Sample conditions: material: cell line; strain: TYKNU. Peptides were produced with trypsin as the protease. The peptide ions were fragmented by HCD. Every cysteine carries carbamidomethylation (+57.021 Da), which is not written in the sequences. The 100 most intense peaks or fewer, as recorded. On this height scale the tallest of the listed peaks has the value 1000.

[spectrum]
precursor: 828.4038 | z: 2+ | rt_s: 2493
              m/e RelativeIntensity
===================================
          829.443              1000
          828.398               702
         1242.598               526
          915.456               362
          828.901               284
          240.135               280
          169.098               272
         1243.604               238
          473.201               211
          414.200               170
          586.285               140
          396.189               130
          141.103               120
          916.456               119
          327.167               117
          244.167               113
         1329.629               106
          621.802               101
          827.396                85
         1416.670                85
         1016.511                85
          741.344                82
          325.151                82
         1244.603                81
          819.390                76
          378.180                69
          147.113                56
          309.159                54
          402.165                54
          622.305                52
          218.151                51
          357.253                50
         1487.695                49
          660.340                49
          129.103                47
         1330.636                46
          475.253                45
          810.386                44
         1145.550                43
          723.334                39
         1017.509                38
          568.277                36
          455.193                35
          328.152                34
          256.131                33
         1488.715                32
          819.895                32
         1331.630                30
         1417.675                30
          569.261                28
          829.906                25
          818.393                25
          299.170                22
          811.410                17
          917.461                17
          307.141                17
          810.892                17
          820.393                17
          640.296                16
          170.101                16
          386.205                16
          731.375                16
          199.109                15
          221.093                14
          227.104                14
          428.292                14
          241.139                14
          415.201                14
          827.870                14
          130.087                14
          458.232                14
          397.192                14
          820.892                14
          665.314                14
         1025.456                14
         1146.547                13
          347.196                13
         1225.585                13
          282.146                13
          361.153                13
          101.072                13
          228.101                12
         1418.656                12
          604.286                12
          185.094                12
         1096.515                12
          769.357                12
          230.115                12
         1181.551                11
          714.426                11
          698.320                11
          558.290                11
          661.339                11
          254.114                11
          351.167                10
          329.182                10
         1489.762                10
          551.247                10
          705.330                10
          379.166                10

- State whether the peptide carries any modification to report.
  Nope.

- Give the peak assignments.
  147.113 [y1]; 218.151 [y2]; 347.196 [y3]; 475.253 [y4]; 660.340 [y6]; 731.375 [y7]; 818.393 [y8]; 915.456 [y9]; 458.232 [y9++]; 1016.511 [y10]; 1145.550 [y11]; 1242.598 [y12]; 621.802 [y12++]; 1329.629 [y13]; 665.314 [y13++]; 1416.670 [y14]; 1487.695 [y15]; 169.098 [b2]; 240.135 [b3]; 327.167 [b4]; 414.200 [b5]; 640.296 [b7]; 741.344 [b8]; 1181.551 [b13]; 129.103 [y1-H2O]; 130.087 [y1-NH3]; 329.182 [y3-H2O]; 586.285 [y5-NH3]; 1225.585 [y12-NH3]; 309.159 [b4-H2O]; 396.189 [b5-H2O]; 723.334 [b8-H2O]; 141.103 [a2]; 299.170 [a4]; 386.205 [a5]; 819.390 [prec-H2O++]; 828.398 [prec++]; 185.094 [internal SP]; 199.109 [internal TP]; 227.104 [internal PE]; 230.115 [internal AAS]; 256.131 [internal PSA]; 328.152 [internal PET]; 101.072 [imm Q]; 170.101 [b2 isotope]; 241.139 [b3 isotope]; 397.192 [b5-H2O isotope]; 415.201 [b5 isotope]; 622.305 [y12++ isotope]; 661.339 [y6 isotope]; 819.895 [prec-H2O++ isotope]; 820.393 [prec-H2O++ 2nd isotope]; 820.892 [prec-H2O++ 3rd isotope]; 828.901 [prec++ isotope]; 916.456 [y9 isotope]; 917.461 [y9 2nd isotope]; 1017.509 [y10 isotope]; 1146.547 [y11 isotope]; 1243.604 [y12 isotope]; 1244.603 [y12 2nd isotope]; 1330.636 [y13 isotope]; 1331.630 [y13 2nd isotope]; 1417.675 [y14 isotope]

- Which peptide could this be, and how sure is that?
  PAASSPETPSAGQQEAK
Reliability: 99%
Runners-up: none